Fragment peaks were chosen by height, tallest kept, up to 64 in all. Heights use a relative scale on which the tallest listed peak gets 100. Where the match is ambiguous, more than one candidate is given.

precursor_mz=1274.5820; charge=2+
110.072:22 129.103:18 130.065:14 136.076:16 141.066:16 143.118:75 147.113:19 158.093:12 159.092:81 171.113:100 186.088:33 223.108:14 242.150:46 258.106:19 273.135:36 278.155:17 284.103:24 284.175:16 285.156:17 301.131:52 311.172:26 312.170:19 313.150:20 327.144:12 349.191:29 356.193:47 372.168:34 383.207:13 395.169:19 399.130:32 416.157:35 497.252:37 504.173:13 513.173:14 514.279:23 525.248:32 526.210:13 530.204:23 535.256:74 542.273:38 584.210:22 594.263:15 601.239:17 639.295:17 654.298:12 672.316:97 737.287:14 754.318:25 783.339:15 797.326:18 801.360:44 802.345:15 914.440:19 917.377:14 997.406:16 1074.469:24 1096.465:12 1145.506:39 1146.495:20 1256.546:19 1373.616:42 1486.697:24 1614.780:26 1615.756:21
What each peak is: {"147.113": "y1", "278.155": "y2", "349.191": "y3", "535.256": "y5", "672.316": "y6", "801.360": "y7", "914.440": "y8", "1074.469": "y9", "1145.506": "y10", "1373.616": "y12", "1486.697": "y13", "1614.780": "y15", "171.113": "b2", "242.150": "b3", "356.193": "b4", "542.273": "b5", "129.103": "y1-18", "654.298": "y6-18", "783.339": "y7-18", "1256.546": "y11-18", "525.248": "b5-17", "639.295": "b6-17", "754.318": "b7-17", "917.377": "b8-17", "143.118": "a2", "514.279": "a5", "158.093": "int. AN-28", "186.088": "int. AN", "273.135": "int. NW-28", "285.156": "int. VAN", "301.131": "int. NW", "372.168": "int. ANW", "395.169": "int. HGEA", "416.157": "int. WND", "530.204": "int. NWND", "110.072": "immonium H", "136.076": "immonium Y", "159.092": "immonium W"}
Best match: AVANWNDYGALVEAC[Carbamidomethyl]IEHGEAMK (confidence 0.99)
Calculated monoisotopic mass: 2547.1522 Da | Mass error: -1.1 ppm | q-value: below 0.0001 | Species: Neurospora crassa

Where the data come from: Sample organism: Neurospora crassa. Enzymatic digestion was performed using trypsin. The mass spectrometer used for acquisition was Q Exactive.